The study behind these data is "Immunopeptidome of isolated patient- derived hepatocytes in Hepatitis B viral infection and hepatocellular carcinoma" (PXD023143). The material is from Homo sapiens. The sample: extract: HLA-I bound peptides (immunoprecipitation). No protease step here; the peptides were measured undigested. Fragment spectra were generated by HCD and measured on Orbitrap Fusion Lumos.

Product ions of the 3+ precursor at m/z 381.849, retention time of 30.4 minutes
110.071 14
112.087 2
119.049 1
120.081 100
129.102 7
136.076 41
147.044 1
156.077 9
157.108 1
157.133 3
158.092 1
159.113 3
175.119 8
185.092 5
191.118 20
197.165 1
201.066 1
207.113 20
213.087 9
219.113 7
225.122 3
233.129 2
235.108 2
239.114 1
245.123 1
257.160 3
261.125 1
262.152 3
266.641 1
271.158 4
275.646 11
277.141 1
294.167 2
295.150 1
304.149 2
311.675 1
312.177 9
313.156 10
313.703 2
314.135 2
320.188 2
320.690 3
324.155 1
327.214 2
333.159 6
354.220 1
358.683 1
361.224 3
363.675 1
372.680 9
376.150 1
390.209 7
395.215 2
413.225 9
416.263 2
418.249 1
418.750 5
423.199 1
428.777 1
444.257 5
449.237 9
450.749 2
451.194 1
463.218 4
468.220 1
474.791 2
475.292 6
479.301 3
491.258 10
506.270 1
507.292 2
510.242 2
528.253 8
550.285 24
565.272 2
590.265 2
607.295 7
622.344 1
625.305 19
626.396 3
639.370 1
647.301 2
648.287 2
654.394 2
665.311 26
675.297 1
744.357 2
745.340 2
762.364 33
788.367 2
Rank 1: FAYPDTHRH, near certain, 99%
PTMs: none; Theoretical neutral mass: 1142.5257 Da; Matched intensity: 70%; Bonds covered: 7 of 8; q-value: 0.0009; Precursor neutral mass: 1142.525 Da; Order not shown by the fragments: F1-A2
Fragment ions: 110.071 (immonium H) | 112.087 (immonium R-NH3) | 120.081 (immonium F) | 136.076 (immonium Y) | 156.077 (y1) | 185.092 (internal-PD-CO) | 191.118 (a2) | 207.113 (internal-AY-CO) | 213.087 (internal-PD) | 219.113 (b2) | 225.122 (y3²⁺) | 233.129 (internal-YP-CO) | 235.108 (internal-AY) | 239.114 (internal-TH) | 261.125 (internal-YP) | 266.641 (y4-H2O²⁺) | 275.646 (y4²⁺) | 294.167 (y2-H2O) | 295.150 (y2-NH3) | 312.177 (y2) | 314.135 (internal-PDT) | 324.155 (y5-H2O²⁺) | 333.159 (y5²⁺) | 372.680 (y6-H2O²⁺) | 376.150 (internal-YPD) | 395.215 (internal-THR) | 449.237 (y3) | 451.194 (internal-PDTH) | 463.218 (y7²⁺) | 510.242 (internal-DTHR) | 550.285 (y4) | 607.295 (internal-PDTHR) | 647.301 (y5-H2O) | 648.287 (y5-NH3) | 665.311 (y5) | 744.357 (y6-H2O) | 745.340 (y6-NH3) | 762.364 (y6)